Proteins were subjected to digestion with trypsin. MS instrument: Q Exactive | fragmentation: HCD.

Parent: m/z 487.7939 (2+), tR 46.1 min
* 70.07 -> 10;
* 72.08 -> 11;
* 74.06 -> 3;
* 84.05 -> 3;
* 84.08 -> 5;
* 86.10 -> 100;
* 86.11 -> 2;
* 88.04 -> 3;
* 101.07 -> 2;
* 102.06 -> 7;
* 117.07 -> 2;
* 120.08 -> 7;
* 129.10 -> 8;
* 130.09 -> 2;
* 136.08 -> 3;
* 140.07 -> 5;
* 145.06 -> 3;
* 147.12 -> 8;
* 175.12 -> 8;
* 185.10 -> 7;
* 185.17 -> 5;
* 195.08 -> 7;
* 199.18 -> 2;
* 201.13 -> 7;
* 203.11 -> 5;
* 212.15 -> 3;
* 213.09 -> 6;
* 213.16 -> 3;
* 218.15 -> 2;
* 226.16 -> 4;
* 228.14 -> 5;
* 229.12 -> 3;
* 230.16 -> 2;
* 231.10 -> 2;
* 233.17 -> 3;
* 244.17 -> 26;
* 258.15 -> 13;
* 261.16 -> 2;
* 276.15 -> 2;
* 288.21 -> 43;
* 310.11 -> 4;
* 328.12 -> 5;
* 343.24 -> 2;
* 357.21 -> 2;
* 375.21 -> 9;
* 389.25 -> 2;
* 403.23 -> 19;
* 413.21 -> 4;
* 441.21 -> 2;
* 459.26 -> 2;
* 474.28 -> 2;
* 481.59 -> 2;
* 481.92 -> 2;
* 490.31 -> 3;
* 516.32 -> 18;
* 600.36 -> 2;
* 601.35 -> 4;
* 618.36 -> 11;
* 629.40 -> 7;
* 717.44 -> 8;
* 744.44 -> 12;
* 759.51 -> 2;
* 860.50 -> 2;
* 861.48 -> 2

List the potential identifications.
SGLVQFVPK (prob. 0.99)

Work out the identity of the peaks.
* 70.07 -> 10 immonium P;
* 72.08 -> 11 immonium V;
* 74.06 -> 3 ?;
* 84.05 -> 3 immonium Q-NH3;
* 84.08 -> 5 immonium K-NH3;
* 86.10 -> 100 immonium L/I;
* 86.11 -> 2 ?;
* 88.04 -> 3 ?;
* 101.07 -> 2 immonium Q;
* 102.06 -> 7 ?;
* 117.07 -> 2 a2;
* 120.08 -> 7 immonium F;
* 129.10 -> 8 y1-H2O;
* 130.09 -> 2 y1-NH3;
* 136.08 -> 3 ?;
* 140.07 -> 5 ?;
* 145.06 -> 3 b2;
* 147.12 -> 8 y1;
* 175.12 -> 8 ?;
* 185.10 -> 7 ?;
* 185.17 -> 5 internal LV-CO;
* 195.08 -> 7 ?;
* 199.18 -> 2 ?;
* 201.13 -> 7 ?;
* 203.11 -> 5 ?;
* 212.15 -> 3 ?;
* 213.09 -> 6 ?;
* 213.16 -> 3 internal LV;
* 218.15 -> 2 ?;
* 226.16 -> 4 y2-H2O;
* 228.14 -> 5 internal VQ;
* 229.12 -> 3 ?;
* 230.16 -> 2 a3;
* 231.10 -> 2 ?;
* 233.17 -> 3 ?;
* 244.17 -> 26 y2;
* 258.15 -> 13 b3;
* 261.16 -> 2 ?;
* 276.15 -> 2 ?;
* 288.21 -> 43 ?;
* 310.11 -> 4 ?;
* 328.12 -> 5 ?;
* 343.24 -> 2 y3;
* 357.21 -> 2 ?;
* 375.21 -> 9 internal VQF;
* 389.25 -> 2 ?;
* 403.23 -> 19 ?;
* 413.21 -> 4 ?;
* 441.21 -> 2 ?;
* 459.26 -> 2 ?;
* 474.28 -> 2 internal VQFV;
* 481.59 -> 2 ?;
* 481.92 -> 2 ?;
* 490.31 -> 3 y4;
* 516.32 -> 18 ?;
* 600.36 -> 2 ?;
* 601.35 -> 4 ?;
* 618.36 -> 11 ?;
* 629.40 -> 7 ?;
* 717.44 -> 8 y6;
* 744.44 -> 12 ?;
* 759.51 -> 2 ?;
* 860.50 -> 2 ?;
* 861.48 -> 2 ?

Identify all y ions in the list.
y1, y2, y3, y4 and y6.

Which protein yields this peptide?
Tyrosine--tRNA ligase, cytoplasmic (YARS1, P54577), residues 404 to 412.

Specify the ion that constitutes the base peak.
At m/z 86.10: immonium L/I, corresponding to the immonium ion of leucine or isoleucine.